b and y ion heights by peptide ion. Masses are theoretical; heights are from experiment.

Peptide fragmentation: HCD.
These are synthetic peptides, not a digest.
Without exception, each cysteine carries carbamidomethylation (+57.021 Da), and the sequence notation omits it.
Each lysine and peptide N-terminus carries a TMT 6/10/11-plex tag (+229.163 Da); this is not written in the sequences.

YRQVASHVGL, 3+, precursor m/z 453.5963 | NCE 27
132.102, 3 = y1
189.123, 8 = y2
275.171, 2 = b2^2+
288.192, 4 = y3
467.769, 8 = b6^2+
536.298, 100 = b7^2+
585.833, 7 = b8^2+
614.343, 4 = b9^2+
934.531, 2 = b6

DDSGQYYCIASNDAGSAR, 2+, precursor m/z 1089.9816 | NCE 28
175.119, 12 = y1
345.197, 22 = b1
390.210, 7 = y4
460.224, 66 = b2
461.247, 100 = y5
547.256, 15 = b3
604.278, 9 = b4
732.336, 19 = b5
777.349, 12 = y8
848.386, 24 = y9
895.399, 21 = b6
1058.463, 19 = b7
1121.500, 10 = y11
1218.494, 15 = b8
1284.564, 20 = y12
1331.578, 19 = b9
1402.615, 13 = b10
1447.627, 12 = y13
1718.717, 14 = b13
1719.739, 23 = y16

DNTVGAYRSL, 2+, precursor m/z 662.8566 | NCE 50
132.102, 20 = y1
219.134, 17 = y2
345.197, 91 = b1
375.235, 10 = y3
459.240, 59 = b2
538.298, 4 = y4
560.288, 100 = b3
597.309, 1 = b9^2+
609.336, 2 = y5
659.356, 25 = b4
666.357, 9 = y6
716.378, 70 = b5
765.425, 4 = y7
787.415, 17 = b6
866.473, 2 = y8
950.478, 3 = b7
980.516, 8 = y9